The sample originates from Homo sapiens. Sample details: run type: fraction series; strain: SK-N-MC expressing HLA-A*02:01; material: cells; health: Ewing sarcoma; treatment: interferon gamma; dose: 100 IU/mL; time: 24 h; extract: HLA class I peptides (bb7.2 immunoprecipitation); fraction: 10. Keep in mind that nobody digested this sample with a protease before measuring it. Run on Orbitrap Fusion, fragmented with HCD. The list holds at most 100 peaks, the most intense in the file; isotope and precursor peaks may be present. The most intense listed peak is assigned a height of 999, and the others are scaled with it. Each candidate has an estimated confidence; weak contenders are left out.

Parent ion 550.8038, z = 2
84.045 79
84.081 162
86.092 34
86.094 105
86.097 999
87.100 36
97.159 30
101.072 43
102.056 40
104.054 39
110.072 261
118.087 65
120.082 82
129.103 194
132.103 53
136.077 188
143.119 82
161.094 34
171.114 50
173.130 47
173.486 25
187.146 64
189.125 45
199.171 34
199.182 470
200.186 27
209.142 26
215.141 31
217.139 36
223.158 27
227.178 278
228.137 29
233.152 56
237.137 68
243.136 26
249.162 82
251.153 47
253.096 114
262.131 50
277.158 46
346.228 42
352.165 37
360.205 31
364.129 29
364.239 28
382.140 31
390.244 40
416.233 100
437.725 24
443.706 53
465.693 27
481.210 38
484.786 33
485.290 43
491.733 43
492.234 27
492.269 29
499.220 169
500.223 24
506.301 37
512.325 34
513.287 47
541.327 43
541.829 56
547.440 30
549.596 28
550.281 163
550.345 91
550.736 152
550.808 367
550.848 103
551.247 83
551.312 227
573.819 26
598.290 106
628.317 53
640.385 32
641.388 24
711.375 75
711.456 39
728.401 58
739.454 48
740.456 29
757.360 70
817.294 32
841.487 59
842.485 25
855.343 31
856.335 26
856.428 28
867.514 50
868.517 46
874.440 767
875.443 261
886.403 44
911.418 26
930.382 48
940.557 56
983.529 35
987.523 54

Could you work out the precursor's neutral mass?
The m/z less the proton mass (1.00728), all multiplied by 2, is 1099.593 Da.

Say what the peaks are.
118.087 y1 +V, 499.220 y4 +HDE, 598.290 y5 +V, 711.375 y6 +I, 874.440 y7 +Y, 437.725 y7++, 987.523 y8 +I, 227.178 b2 +II, 390.244 b3 +Y, 739.454 b6 +IVH, 983.529 b8 +DE, 492.269 b8++, 481.210 y4-H2O, 856.428 y7-H2O, 199.182 a2, 550.808 p++, 209.142 internal-VH-CO, 237.137 internal-VH, 249.162 internal-IY-CO, 253.096 internal-HD, 277.158 internal-IY, 352.165 internal-VHD, 364.129 internal-HDE-H2O, 382.140 internal-HDE, 513.287 internal-YIVH, 84.045 Imm-E-H2O, 86.097 Imm-L/I, 102.056 Imm-E, 110.072 Imm-H, 136.077 Imm-Y, 87.100 Imm-L/I iso1, 200.186 a2 iso1, 500.223 y4 iso1, 551.312 p++ iso1, 740.456 b6 iso1, 875.443 y7 iso1

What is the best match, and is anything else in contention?
IIYIVHDEV [99%]